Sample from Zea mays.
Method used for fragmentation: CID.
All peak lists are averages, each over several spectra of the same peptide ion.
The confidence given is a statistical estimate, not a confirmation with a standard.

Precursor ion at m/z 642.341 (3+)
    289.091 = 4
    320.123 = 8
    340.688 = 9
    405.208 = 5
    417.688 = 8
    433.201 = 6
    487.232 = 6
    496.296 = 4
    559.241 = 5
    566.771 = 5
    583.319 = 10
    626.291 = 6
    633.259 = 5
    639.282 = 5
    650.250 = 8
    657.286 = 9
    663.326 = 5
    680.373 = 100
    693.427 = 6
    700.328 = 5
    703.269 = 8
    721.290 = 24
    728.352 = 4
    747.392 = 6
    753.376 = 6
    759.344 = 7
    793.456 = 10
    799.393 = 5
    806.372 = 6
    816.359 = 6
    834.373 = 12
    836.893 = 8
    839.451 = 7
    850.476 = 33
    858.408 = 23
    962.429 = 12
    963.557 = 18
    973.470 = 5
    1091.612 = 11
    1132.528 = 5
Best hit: TM(+15.99)AIGC(+57.02)AIQLGIPSAIHR
How sure: near certain
Lower-ranked matches: -
Calculated mass: 1924.0023 Da; Bonds covered: 11 of 17; Stretches of unproven order: T1-A3, G5-C6, A15-R18
Explained peaks: {"int. GC(+57.02)A": 289.091, "b(3)": 320.123, "y(6)^2+": 340.688, "a(4)": 405.208, "b(4)": 433.201, "y(4)": 496.296, "y(5)": 583.319, "b(6)": 650.250, "b(7)-64": 657.286, "y(6)": 680.373, "b(7)": 721.290, "y(7)": 793.456, "a(8)": 806.372, "b(8)-18": 816.359, "b(8)": 834.373, "y(8)": 850.476, "b(9)": 962.429, "y(9)": 963.557, "y(10)": 1091.612, "b(11)": 1132.528}